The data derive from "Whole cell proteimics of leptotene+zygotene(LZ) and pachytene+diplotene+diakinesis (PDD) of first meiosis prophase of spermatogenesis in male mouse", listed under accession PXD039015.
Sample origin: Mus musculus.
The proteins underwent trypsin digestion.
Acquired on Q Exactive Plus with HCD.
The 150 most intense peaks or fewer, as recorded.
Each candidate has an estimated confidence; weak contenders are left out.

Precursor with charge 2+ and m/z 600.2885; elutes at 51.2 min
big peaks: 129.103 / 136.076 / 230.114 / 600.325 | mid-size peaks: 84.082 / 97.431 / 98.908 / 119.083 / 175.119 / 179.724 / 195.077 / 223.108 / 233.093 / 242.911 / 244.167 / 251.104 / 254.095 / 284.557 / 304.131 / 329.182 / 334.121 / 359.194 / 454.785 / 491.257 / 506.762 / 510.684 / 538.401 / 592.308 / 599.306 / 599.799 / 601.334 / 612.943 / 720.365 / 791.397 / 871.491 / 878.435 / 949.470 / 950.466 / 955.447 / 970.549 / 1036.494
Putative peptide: YSASAQTGASTR, near certain
Mods: none
Intensity explained: 42%
Protein: Lysophosphatidic acid receptor 2 (Lpar2, Q9JL06)
Species: Mus musculus
Precursor neutral mass: 1198.562 Da
Stretches of unproven order: G8-T11
Identified fragments: 175.119 y1; 491.257 y5; 592.308 y6; 720.365 y7; 791.397 y8; 878.435 y9; 949.470 y10; 1036.494 y11; 251.104 b2; 233.093 b2-H2O; 304.131 b3-H2O; 223.108 a2; 230.114 internal-QT; 136.076 imm Y; 950.466 y10 isotope